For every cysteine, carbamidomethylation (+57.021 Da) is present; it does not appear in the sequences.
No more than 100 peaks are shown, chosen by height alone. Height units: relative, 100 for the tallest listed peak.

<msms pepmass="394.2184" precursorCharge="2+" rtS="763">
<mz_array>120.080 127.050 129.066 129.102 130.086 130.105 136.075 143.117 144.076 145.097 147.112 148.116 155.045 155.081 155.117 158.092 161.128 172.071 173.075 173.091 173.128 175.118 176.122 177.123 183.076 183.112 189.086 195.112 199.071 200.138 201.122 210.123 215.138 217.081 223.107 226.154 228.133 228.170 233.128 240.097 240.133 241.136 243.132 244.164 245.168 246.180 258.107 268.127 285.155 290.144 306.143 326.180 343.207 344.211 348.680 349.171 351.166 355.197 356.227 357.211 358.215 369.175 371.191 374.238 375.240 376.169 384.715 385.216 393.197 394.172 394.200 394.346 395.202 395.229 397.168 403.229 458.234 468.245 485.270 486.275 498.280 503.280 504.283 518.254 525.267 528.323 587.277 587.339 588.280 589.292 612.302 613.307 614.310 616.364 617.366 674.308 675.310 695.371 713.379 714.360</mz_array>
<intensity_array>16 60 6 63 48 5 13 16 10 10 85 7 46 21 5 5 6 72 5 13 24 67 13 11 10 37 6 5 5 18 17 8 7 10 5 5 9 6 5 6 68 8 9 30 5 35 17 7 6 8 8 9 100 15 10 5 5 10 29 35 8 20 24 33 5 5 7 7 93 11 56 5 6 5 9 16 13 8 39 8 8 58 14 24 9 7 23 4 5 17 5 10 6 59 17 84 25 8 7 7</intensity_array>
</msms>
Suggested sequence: GNLEQVK
P(correct): 0.98
PTMs: none
Precursor mass error: -1.7 ppm
Explained intensity: 38%
Cleavages seen: 5 of 6
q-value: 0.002
Protein: Phosphorylase b kinase regulatory subunit beta (Phkb, Q7TSH2)
Taxon: Mus musculus
Neutral mass: 786.422 Da
Order not fixed by the main ion series: G1-N2
Peak annotations:
y(1)-18	129.10
y(1)-17	130.09
y(1)-18 iso1	130.11
a(2)	144.08
y(1)	147.11
y(1) iso1	148.12
b(2)-17	155.05
b(2)	172.07
b(2) iso1	173.08
y(2)-18	228.17
y(2)	246.18
b(3)-17	268.13
b(3)	285.16
y(3)-18	356.23
y(3)-17	357.21
y(3)-17 iso1	358.22
internal LEQ	371.19
y(3)	374.24
y(3) iso1	375.24
p-18^2+	385.22
b(4)-17	397.17
y(4)-18	485.27
y(4)-18 iso1	486.28
y(4)	503.28
y(4) iso1	504.28
y(5)	616.36
y(5) iso1	617.37
y(6)-17	713.38

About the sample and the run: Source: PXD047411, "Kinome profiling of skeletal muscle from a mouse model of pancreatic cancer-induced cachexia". In terms of species, the sample is from Mus musculus. Conditions of this sample: strain: C57BL/6J; material: quadriceps muscle; extract: multiplexed kinase inhibitor bead enrichment. Digestion: trypsin. The peptide ions were fragmented by HCD; the mass spectrometer was Q Exactive HF.